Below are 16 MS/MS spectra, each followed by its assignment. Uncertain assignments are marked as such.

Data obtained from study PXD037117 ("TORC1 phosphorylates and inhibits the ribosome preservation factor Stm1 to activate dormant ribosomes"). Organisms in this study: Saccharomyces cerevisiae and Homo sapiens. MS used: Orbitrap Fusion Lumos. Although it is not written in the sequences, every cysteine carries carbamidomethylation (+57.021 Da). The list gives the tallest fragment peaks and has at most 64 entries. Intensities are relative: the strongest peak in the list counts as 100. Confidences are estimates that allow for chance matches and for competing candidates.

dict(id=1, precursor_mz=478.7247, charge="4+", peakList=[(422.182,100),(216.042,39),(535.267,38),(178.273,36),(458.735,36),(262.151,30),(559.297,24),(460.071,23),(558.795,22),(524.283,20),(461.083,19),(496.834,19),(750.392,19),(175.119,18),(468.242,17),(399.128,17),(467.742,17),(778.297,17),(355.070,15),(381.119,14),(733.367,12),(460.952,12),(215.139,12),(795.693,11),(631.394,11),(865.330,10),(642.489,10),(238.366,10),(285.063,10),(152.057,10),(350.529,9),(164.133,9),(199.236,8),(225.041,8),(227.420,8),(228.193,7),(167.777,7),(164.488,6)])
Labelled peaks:
175.119 → y1
262.151 → y2
422.182 → y3
458.735 → b8-H2O^2
467.742 → b8^2
468.242 → b8^2 iso1
524.283 → b9^2
535.267 → y4
558.795 → b10-H3PO4^2
559.297 → b10-H3PO4^2 iso1
733.367 → b6-NH3
750.392 → b6
865.330 → y6
Match: KLEHNQPSIS[+79.9663]YICSR (prob. 65%); else KLEHNQPSISY[+79.9663]ICSR (prob. 25%); else KLEHNQPS[+79.9663]ISYICSR (prob. 5%)
The fragments leave the site open.

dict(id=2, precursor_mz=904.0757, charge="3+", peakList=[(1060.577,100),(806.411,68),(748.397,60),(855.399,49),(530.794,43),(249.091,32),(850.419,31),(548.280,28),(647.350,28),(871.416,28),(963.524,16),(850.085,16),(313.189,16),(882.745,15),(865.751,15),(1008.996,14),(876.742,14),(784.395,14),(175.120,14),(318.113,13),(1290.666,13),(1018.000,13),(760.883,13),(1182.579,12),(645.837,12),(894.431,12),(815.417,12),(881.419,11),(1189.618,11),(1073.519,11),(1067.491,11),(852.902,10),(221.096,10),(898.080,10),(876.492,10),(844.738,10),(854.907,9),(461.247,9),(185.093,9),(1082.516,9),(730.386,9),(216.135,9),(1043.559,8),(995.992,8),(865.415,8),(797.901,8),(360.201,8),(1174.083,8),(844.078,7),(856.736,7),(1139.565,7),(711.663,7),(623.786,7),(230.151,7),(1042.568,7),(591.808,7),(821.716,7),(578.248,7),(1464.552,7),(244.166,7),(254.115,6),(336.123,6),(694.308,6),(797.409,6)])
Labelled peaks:
175.120 → y1
185.093 → b2-CH4SO
216.135 → internal SK
221.096 → a2
230.151 → internal TK
249.091 → b2
313.189 → internal PSK
318.113 → b3-H2O
336.123 → b3
360.201 → y3
461.247 → y4
530.794 → y10^2
548.280 → y5
578.248 → b5
645.837 → y12^2
647.350 → y6
730.386 → y7-H2O
748.397 → y7
760.883 → y14^2
852.902 → y16-H3PO4^2
871.416 → prec-H3PO4^3
876.492 → y8
882.745 → prec-CH4SO^3
898.080 → prec-H2O^3
963.524 → y9
1018.000 → y19-H3PO4^2
1042.568 → y10-H2O
1043.559 → y10-NH3
1060.577 → y10
1082.516 → y20-H3PO4^2
1182.579 → y22-H3PO4^2
1189.618 → y11
1290.666 → y12
Match: M[+15.9949]TSLETKTS[+79.9663]DTETEPSKTVSTANR (prob. 80%); else M[+15.9949]TSLET[+79.9663]KTSDTETEPSKTVSTANR (prob. 10%); else M[+15.9949]TSLETKT[+79.9663]SDTETEPSKTVSTANR (prob. 10%)
The fragments leave the site open.

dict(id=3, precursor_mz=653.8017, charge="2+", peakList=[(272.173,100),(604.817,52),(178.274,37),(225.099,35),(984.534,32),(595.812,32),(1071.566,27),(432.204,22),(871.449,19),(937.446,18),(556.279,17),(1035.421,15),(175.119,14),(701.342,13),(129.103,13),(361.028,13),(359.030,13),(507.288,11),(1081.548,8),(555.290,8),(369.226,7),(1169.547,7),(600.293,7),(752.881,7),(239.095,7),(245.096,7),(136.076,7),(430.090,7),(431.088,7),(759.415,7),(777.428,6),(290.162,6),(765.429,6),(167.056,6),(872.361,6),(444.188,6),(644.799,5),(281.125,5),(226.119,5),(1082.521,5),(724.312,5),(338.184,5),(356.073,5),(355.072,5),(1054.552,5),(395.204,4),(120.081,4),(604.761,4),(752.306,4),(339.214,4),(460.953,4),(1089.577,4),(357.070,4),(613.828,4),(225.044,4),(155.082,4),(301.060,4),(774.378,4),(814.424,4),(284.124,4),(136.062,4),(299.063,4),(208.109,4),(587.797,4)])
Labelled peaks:
175.119 → y1
225.099 → b2
338.184 → b3
395.204 → b4
432.204 → y3
600.293 → y5-H3PO4
604.817 → prec-H3PO4^2
644.799 → prec-H2O^2
701.342 → y6-H3PO4
777.428 → b8-H3PO4
814.424 → y7-H3PO4
871.449 → y8-H3PO4
984.534 → y9-H3PO4
1071.566 → y10-H3PO4
1082.521 → y9
1169.547 → y10
Match: HSLGLTVS[+79.9663]PCR (prob. 95%)
Elemental formula: C51H88N17O19PS

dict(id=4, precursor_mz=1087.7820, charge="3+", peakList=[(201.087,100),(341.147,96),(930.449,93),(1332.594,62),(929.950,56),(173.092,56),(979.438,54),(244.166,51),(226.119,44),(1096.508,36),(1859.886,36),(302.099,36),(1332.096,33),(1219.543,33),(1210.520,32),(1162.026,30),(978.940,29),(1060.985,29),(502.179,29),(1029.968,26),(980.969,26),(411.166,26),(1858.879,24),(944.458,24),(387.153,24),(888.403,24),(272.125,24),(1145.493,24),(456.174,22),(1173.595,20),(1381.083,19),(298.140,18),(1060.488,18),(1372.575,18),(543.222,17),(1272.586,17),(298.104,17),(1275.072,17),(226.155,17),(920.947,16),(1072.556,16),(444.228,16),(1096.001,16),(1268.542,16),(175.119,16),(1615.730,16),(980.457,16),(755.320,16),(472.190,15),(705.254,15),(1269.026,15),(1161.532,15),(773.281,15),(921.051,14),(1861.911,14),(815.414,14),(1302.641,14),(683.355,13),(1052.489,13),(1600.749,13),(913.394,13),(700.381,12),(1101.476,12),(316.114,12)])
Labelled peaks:
173.092 → a2
201.087 → b2
226.119 → internal PQ
226.155 → y2-H2O
244.166 → y2
272.125 → b3
298.104 → internal EAD-H2O
302.099 → internal ADD
316.114 → internal EAD
341.147 → internal DPQ
387.153 → b4
411.166 → y3
444.228 → y4-H3PO4
456.174 → internal DDPQ
472.190 → internal PQDM
502.179 → b5
543.222 → internal PQDMA
700.381 → y6-H3PO4
815.414 → y7-H3PO4
913.394 → y7
929.950 → y17-H3PO4^2
930.449 → y17-H3PO4^2 iso1
944.458 → y8-H3PO4
978.940 → y17^2
979.438 → y17^2 iso1
1060.488 → y19-H3PO4^2
1060.985 → y19-H3PO4^2 iso1
1072.556 → y9-H3PO4
1096.001 → y20-H3PO4^2
1096.508 → y20-H3PO4^2 iso1
1161.532 → y21-H3PO4^2
1162.026 → y21-H3PO4^2 iso1
1173.595 → y10-H3PO4
1210.520 → y21^2
1302.641 → y11-H3PO4
1600.749 → y13
1858.879 → y17-H3PO4
1859.886 → y17-H3PO4 iso1
Match: AEADDPQDMACTPSGDSLETKEDQKMS[+79.9663]PK (prob. 99%)
Elemental formula: C127H206N35O57PS3

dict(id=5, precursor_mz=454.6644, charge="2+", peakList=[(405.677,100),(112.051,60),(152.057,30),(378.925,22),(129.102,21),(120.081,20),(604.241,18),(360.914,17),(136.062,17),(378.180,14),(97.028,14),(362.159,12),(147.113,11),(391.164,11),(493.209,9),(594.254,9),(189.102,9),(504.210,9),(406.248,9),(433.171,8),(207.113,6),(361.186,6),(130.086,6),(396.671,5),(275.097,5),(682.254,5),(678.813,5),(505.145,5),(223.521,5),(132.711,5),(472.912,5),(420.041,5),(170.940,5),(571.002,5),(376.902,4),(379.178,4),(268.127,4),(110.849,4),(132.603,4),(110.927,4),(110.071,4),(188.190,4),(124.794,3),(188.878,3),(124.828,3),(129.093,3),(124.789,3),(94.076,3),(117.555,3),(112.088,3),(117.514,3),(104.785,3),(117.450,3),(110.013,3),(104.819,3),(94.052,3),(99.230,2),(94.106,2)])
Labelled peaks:
120.081 → immonium F
129.102 → y1-H2O
130.086 → y1-NH3
147.113 → y1
362.159 → y6-H2O^2
378.180 → y3
379.178 → y3 iso1
405.677 → prec-H3PO4^2
433.171 → b4-H3PO4
493.209 → y4
504.210 → b5-H3PO4
594.254 → y5
Match: S[+79.9663]FTDACK (prob. 98%)
Elemental formula: C34H54N9O16PS

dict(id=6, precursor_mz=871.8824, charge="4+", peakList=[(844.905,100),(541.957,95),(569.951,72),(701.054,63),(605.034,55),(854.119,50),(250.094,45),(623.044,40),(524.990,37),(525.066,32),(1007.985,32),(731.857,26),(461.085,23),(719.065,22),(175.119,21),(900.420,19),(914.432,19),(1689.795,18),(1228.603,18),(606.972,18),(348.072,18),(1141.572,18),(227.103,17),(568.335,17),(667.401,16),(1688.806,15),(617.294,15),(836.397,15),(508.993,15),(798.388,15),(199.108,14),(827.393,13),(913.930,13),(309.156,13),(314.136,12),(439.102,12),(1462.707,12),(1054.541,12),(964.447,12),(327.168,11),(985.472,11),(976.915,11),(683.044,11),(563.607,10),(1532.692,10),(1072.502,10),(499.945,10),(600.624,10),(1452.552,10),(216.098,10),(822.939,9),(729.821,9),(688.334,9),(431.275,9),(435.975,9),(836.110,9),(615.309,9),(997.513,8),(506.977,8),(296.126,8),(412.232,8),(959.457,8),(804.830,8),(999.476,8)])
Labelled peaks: none
Match: unassigned

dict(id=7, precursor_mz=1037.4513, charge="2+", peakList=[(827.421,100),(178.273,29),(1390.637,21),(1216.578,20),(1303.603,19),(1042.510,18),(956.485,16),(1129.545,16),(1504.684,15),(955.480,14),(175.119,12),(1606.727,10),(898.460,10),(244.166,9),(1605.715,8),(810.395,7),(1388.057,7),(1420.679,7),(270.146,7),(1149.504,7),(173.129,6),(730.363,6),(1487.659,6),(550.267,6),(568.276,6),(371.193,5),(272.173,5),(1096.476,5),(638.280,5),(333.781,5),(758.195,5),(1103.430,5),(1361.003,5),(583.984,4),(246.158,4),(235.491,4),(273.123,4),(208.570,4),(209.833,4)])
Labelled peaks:
173.129 → a2
175.119 → y1
246.158 → y2
270.146 → b3-H3PO4
371.193 → b4-H3PO4
730.363 → y7
810.395 → y8-NH3
827.421 → y8
898.460 → y9
955.480 → y10
956.485 → y10 iso1
1042.510 → y11
1129.545 → y12
1149.504 → b13-H3PO4
1216.578 → y13
1303.603 → y14
1390.637 → y15
1487.659 → y16-NH3
1504.684 → y16
Match: SLS[+79.9663]TTNSSSSSGAPGPCGLAR (prob. 65%); else S[+79.9663]LSTTNSSSSSGAPGPCGLAR (prob. 30%)
The fragments leave the site open.

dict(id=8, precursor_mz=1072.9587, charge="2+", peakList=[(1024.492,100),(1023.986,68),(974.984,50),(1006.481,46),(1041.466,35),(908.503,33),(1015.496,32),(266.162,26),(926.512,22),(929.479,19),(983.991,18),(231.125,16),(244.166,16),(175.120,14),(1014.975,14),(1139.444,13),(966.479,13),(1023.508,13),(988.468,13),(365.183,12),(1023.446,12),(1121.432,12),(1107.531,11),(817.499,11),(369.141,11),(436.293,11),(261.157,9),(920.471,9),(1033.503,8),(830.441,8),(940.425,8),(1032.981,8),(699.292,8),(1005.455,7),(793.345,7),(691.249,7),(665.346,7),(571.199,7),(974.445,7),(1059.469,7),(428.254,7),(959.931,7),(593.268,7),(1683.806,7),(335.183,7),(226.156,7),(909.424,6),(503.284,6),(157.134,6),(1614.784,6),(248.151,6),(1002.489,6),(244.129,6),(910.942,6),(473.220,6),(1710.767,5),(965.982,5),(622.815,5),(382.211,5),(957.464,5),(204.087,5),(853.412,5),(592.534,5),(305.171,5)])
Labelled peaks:
226.156 → y2-H2O
244.166 → y2
248.151 → b2-H2O
266.162 → b2
335.183 → b3-H3PO4
436.293 → internal PPLK
473.220 → y4-H3PO4
571.199 → y4
593.268 → b5-H3PO4
691.249 → b5
699.292 → y5
793.345 → b7-H3PO4
908.503 → y8-H3PO4
909.424 → y7
940.425 → b8-H3PO4
959.931 → y16-H3PO4^2
988.468 → y8-H2O
1006.481 → y8
1041.466 → b9-H3PO4
1107.531 → y9
1121.432 → b9-H2O
1139.444 → b9
1614.784 → y14-H3PO4
Match: KHS[+79.9663]EEAEFTPPLKCS[+79.9663]PK (prob. 98%)
Elemental formula: C87H139N23O34P2S

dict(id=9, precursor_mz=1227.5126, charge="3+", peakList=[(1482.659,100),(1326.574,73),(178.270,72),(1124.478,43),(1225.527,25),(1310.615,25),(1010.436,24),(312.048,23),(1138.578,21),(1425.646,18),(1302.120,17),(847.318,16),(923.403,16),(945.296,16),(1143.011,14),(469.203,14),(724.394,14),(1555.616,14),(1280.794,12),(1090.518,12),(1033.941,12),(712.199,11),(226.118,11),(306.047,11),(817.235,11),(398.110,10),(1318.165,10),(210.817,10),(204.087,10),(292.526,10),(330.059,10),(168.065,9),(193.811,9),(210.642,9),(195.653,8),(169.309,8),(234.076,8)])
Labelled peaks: none
Match: not identified

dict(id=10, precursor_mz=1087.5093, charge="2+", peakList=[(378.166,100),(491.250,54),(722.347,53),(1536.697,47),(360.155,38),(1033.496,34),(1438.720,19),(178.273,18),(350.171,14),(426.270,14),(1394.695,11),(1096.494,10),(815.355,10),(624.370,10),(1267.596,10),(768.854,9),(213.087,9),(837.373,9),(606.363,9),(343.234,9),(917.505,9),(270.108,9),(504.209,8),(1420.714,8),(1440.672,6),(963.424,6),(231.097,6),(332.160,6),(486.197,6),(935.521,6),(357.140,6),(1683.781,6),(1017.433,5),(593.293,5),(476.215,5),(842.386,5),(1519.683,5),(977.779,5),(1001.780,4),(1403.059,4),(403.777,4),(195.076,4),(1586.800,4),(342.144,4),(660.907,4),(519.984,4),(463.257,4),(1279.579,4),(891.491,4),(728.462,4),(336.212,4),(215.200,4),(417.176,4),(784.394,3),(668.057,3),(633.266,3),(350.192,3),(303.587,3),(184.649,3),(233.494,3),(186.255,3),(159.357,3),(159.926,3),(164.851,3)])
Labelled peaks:
213.087 → b2-H2O
231.097 → b2
270.108 → internal PGD
332.160 → internal SFP
343.234 → y3
350.171 → a3
357.140 → internal PGDS
360.155 → b3-H2O
378.166 → b3
417.176 → internal FPGD
426.270 → y4-H3PO4
463.257 → a4
491.250 → b4
504.209 → internal PGDSF
624.370 → y6-H3PO4
722.347 → y6
768.854 → y14^2
837.373 → y7
842.386 → y15^2
935.521 → y9-H3PO4
1033.496 → y9
1267.596 → y11
1438.720 → y14-H3PO4
1519.683 → y14-NH3
1536.697 → y14
Match: [+42.0106]-STFIFPGDSFPVDPTT[+79.9663]PVK (prob. 95%)
Elemental formula: C99H145N20O33P

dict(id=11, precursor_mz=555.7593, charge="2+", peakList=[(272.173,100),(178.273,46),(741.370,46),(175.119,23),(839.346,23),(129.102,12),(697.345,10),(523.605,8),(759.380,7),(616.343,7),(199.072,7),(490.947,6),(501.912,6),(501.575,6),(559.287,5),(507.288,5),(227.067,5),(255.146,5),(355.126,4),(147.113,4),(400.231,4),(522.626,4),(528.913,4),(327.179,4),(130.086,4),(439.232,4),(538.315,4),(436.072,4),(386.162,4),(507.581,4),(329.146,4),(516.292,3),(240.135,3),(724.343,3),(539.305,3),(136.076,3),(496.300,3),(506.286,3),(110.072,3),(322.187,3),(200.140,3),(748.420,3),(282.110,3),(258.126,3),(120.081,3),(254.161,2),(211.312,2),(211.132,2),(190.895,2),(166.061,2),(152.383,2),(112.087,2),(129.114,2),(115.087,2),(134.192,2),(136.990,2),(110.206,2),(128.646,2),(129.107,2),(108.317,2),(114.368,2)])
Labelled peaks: none
Match: unidentified

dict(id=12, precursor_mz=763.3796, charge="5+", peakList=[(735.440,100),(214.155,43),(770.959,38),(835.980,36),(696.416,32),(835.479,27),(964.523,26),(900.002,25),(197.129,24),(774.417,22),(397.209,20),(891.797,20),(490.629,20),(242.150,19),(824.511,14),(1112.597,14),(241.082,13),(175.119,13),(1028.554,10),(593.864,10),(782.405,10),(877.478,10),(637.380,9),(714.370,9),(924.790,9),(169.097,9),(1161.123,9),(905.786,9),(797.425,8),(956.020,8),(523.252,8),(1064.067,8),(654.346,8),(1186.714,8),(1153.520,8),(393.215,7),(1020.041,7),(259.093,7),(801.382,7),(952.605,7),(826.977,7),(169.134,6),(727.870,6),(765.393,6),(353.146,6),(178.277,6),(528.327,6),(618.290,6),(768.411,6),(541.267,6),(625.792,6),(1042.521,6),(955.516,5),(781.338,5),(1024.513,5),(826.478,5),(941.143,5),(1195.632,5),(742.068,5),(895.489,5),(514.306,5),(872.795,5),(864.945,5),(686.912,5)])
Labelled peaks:
169.097 → internal PA
169.134 → internal PV-CO
175.119 → y1
197.129 → internal PV
214.155 → a2
241.082 → internal EE-H2O
242.150 → b2
259.093 → internal EE
393.215 → b4-NH3
397.209 → internal PALD
490.629 → y13^3
514.306 → y14^3
523.252 → internal PPAQE
528.327 → y4
541.267 → internal PALDGS
593.864 → y10^2
637.380 → y11^2
686.912 → y12^2
696.416 → y6
735.440 → y13^2
742.068 → y20^3
770.959 → y14^2
774.417 → y21^3
782.405 → b8
824.511 → y7
826.478 → y15-H2O^2
826.977 → y15-H2O^2 iso1
835.479 → y15^2
835.980 → y15^2 iso1
877.478 → b9-H2O
895.489 → b9
900.002 → y16^2
952.605 → y8
955.516 → y17-H2O^2
956.020 → y17-H2O^2 iso1
964.523 → y17^2
1020.041 → y18-NH3^2
1024.513 → b10-H2O
1028.554 → y18^2
1042.521 → b10
1064.067 → y19^2
1112.597 → y20^2
1161.123 → y21^2
1186.714 → y10
1195.632 → y22-H3PO4^2
Match: QLPALDGSLM[+15.9949]GPES[+79.9663]PPAQEEEAPVSPHKKPAPQKR (prob. 98%)
Elemental formula: C162H263N46O56PS

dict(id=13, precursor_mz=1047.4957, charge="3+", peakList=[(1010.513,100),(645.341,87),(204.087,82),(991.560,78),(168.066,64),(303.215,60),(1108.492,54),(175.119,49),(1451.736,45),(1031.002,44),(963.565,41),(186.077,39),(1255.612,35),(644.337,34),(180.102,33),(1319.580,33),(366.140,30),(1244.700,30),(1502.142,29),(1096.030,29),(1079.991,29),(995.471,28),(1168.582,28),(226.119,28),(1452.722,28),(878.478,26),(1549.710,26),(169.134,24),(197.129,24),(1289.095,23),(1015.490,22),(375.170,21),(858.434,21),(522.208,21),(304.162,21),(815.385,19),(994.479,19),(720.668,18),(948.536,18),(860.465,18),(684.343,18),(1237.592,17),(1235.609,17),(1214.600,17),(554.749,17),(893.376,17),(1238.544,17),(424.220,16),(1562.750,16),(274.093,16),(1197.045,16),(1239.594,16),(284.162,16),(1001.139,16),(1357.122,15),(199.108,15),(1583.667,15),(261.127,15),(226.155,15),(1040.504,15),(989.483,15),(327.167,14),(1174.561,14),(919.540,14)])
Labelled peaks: none
Match: none found

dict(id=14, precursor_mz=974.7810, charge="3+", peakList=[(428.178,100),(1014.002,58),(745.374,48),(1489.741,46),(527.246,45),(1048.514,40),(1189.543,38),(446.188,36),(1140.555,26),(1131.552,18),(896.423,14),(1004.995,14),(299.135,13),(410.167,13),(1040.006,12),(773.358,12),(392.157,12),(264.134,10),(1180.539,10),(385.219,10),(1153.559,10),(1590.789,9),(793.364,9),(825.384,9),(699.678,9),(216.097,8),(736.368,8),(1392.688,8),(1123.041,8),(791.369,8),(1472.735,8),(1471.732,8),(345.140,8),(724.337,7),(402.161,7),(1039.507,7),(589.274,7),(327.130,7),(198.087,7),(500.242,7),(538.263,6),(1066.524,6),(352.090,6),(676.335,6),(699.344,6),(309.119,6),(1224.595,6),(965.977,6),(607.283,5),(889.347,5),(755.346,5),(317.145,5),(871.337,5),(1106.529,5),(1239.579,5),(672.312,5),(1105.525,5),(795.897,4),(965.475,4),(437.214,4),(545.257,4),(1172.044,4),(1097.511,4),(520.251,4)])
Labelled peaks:
198.087 → internal TN-H2O
216.097 → internal TN
317.145 → a3
327.130 → b3-H2O
345.140 → b3
352.090 → internal PSS[+79.9663]
385.219 → y3
428.178 → b4-H2O
437.214 → internal PPNQ
446.188 → b4
500.242 → y4
527.246 → b5-H2O
538.263 → internal PPNQT
545.257 → b5
724.337 → y6
736.368 → y15-H2O^2
745.374 → y15^2
795.897 → y16^2
825.384 → y7
896.423 → y8
965.475 → y19^2
965.977 → y19^2 iso1
1004.995 → y20-H2O^2
1014.002 → y20^2
1048.514 → y10-H2O
1066.524 → y10
1140.555 → y23-H3PO4^2
1153.559 → y11
1180.539 → y23-H2O^2
1189.543 → y23^2
1224.595 → y12
1392.688 → y14
1471.732 → y15-H2O
1472.735 → y15-H2O iso1
1489.741 → y15
1590.789 → y16
Match: [+42.0106]-STNTVPSS[+79.9663]PPNQTPPAASGIATSHDHTK (prob. 98%)
Elemental formula: C119H189N36O48P

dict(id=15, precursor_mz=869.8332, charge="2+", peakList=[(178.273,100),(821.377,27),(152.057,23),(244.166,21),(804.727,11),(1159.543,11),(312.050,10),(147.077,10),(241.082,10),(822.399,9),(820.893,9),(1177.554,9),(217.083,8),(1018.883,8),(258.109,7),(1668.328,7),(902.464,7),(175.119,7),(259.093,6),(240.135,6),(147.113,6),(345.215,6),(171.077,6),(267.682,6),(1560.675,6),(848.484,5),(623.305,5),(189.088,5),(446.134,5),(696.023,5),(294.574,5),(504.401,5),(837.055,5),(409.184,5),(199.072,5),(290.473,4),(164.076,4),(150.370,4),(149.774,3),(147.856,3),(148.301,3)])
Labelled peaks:
147.113 → y1
189.088 → a2
199.072 → b2-H2O
217.083 → b2
244.166 → y2
345.215 → y3
446.134 → b4-H2O
623.305 → y5
822.399 → y7
1177.554 → y11-H3PO4
Match: TDSCSS[+79.9663]AQAQYDTPK (prob. 55%); else TDSCS[+79.9663]SAQAQYDTPK (prob. 35%); else TDS[+79.9663]CSSAQAQYDTPK (prob. 10%)
The fragments leave the site open.

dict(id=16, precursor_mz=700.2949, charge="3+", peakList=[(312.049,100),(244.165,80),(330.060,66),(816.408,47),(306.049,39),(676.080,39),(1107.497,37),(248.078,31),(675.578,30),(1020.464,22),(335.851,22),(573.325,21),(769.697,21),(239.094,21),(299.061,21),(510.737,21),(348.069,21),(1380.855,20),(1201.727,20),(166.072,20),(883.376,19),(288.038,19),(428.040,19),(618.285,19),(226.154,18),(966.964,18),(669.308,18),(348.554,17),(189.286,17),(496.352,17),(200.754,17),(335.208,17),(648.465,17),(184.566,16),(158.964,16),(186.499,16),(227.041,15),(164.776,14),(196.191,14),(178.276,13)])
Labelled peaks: none
Match: none found